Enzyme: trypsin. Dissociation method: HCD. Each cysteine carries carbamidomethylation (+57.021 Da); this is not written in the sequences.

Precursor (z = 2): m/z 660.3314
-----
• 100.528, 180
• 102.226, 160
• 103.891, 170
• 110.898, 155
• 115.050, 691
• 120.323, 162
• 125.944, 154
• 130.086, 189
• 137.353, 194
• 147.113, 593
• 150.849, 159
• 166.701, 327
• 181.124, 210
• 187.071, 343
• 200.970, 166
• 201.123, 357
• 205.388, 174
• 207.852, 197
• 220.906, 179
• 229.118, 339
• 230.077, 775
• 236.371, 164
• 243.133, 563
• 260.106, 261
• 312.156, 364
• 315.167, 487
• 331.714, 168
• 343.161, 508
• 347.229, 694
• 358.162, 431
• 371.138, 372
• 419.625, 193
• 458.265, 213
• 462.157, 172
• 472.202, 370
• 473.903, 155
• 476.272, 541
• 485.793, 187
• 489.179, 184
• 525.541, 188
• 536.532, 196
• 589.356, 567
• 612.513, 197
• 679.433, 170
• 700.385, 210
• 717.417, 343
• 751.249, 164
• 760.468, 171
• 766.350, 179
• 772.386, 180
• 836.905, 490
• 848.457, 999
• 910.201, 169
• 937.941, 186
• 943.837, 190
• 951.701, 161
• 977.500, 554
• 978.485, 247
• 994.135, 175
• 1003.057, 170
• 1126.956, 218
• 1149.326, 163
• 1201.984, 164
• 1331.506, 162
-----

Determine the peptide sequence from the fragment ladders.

The precursor appears at m/z 660.3314 with charge 2+; its neutral mass is 1318.648 Da.

y series (read from the C-terminus; start 19.018, water plus a proton):
y1 147.113: +128.095 = K
y3 347.229: +200.116 = a gap that fits L/I + S, or T + V (order open)
y4 476.272: +129.043 = E
y5 589.356: +113.084 = L/I
y6 717.417: +128.061 = Q
y7 848.457: +131.040 = M
y8 977.500: +129.043 = E
MH+ minus the last y ion: 342.16 = a gap, left open

The b ions, taken from the N-terminus, build up from a proton (1.007):
b ion 115.050: +114.043 = a gap consistent with N, or G + G
b ion 230.077: +115.027 = D
b ion 343.161: +113.084 = L/I
b ion 472.202: +129.041 = E

These singly charged ions give only part of the sequence: <114.043>DLEMQLE<200.116>K. Leu and Ile weigh the same, so both are written L.

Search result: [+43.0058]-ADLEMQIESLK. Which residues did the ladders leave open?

[+43.0058]-A accounts for the 114.043 gap (calc. 114.043).
SL accounts for the 200.116 gap (calc. 200.116).
Its calculated mass is 1318.644 Da, and the precursor gives 1318.648.

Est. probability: 0.99
Labelled peaks:
- b1, 115.050
- y1-NH3, 130.086
- y1, 147.113
- int. SL, 201.123
- int. DL, 229.118
- b2, 230.077
- int. LE, 243.133
- int. MQ, 260.106
- a3, 315.167
- b3, 343.161
- y3, 347.229
- int. DLE, 358.162
- y4-H2O, 458.265
- b4, 472.202
- y4, 476.272
- y5, 589.356
- y6-NH3, 700.385
- y6, 717.417
- y7, 848.457
- y8, 977.500